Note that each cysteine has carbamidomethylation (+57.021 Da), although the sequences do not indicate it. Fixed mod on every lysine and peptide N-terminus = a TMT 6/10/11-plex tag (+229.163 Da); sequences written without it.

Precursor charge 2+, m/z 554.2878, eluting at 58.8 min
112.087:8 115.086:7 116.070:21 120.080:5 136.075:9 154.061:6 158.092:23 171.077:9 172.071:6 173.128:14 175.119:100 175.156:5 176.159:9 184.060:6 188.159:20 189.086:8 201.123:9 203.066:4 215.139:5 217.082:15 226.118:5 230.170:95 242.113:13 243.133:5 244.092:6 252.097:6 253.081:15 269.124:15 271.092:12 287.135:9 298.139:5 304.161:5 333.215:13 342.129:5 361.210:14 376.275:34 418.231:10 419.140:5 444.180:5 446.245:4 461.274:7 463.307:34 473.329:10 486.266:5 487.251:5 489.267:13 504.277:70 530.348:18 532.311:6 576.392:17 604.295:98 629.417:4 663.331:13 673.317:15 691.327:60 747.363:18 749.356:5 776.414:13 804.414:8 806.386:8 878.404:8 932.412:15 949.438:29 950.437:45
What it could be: {"MGAN[Deamidated]SLER": "99%"}
Mods: deamidation on N4
Monoisotopic mass: 1106.5593 Da
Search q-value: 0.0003
Protein: Heterogeneous nuclear ribonucleoprotein M (HNRNPM, P52272)
Stretches of unproven order: none
Ions assigned: 175.119 is y1; 604.295 is b4; 230.170 is cleaved tag; 504.277 is y4; 691.327 is b5; 158.092 is y1-NH3; 747.363 is y7; 673.317 is b5-H2O; 361.210 is b1; 173.128 is SL-CO internal; 333.215 is a1; 776.414 is a6; 663.331 is a5; 489.267 is b3; 418.231 is b2; 287.135 is y2-NH3; 201.123 is SL internal; 804.414 is b6; 112.087 is imm R-NH3; 461.274 is a3; 244.092 is GAN[Deamidated] internal; 243.133 is LE internal; 215.139 is LE-CO internal; 486.266 is y4-H2O; 487.251 is y4-NH3; 304.161 is y2; 203.066 is N[Deamidated]S internal

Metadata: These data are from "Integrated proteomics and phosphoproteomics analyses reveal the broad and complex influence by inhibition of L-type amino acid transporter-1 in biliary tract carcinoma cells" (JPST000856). The biological material was derived from Homo sapiens. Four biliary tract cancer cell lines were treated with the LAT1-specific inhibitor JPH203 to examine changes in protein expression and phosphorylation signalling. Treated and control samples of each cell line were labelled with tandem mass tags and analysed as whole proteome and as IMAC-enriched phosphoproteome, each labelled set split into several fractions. Sample details: strain: KKU-213; material: biliary tract cancer cells; extract: whole proteome. The digestion used trypsin. Instrument: Q Exactive.